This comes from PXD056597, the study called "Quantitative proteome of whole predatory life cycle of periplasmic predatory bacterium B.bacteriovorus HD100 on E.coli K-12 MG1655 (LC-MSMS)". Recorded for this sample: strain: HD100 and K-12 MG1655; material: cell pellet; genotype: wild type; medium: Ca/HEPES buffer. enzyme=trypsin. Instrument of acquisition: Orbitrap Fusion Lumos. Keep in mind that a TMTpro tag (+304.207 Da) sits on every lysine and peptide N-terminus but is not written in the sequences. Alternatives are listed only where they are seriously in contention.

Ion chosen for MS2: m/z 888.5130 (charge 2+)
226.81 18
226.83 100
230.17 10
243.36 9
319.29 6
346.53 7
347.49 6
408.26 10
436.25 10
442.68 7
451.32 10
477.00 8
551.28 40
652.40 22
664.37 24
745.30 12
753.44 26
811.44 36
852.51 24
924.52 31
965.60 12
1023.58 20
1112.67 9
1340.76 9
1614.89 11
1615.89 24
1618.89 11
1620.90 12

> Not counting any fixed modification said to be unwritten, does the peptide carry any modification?
No, nothing to report.

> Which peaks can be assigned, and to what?
408.26 = a1 | 436.25 = b1 | 451.32 = y1 | 551.28 = b2 | 652.40 = y4 | 664.37 = b3 | 753.44 = y5 | 811.44 = b4 | 852.51 = y6 | 924.52 = b5 | 965.60 = y7 | 1023.58 = b6 | 1112.67 = y8 | 1340.76 = y10

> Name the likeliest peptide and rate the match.
MDLFIVTGGSK - almost certain

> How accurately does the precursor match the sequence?
Computed m/z 888.5147, giving -1.9 ppm error.

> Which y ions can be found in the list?
y1, y4, y5, y6, y7, y8 and y10.

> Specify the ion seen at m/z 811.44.
The peak at m/z 811.44 belongs to b4, i.e. the first 4 residues (MDLF), charge 1+.

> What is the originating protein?
Short-chain dehydrogenase (Bd0327, Q6MQX5), residues 1 to 11.